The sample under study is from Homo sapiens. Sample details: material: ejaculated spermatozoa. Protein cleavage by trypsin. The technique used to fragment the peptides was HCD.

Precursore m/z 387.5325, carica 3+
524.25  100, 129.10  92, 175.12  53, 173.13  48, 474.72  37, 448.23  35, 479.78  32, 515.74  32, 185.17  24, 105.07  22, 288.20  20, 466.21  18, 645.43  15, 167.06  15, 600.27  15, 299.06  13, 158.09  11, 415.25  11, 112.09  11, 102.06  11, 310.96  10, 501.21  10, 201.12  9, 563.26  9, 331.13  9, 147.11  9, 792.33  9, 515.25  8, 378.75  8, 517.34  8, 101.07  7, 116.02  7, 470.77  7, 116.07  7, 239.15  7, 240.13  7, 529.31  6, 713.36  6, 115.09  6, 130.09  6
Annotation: [(175.12, "y1"), (288.20, "y2"), (448.23, "y3"), (563.26, "y4"), (792.33, "y6"), (474.72, "y7 2+"), (524.25, "y8 2+"), (713.36, "b6"), (158.09, "y1-NH3"), (466.21, "y7-NH3 2+"), (515.25, "y8-H2O 2+"), (515.74, "y8-NH3 2+"), (185.17, "a2"), (501.21, "int RDND"), (112.09, "imm(R-NH3)")]
First choice: LVRDNDC[+57.0215]LR, probability 0.99
Modified residues: carbamidomethylation on C7 | Chemical formula: C46H81N17O16S | Monoisotopic mass: 1159.5768 Da | Error: -1.0 ppm | Explained intensity: 50% | Organism: Homo sapiens | Observed mass: 1159.576 Da | Residues the ladder does not order: D4-N5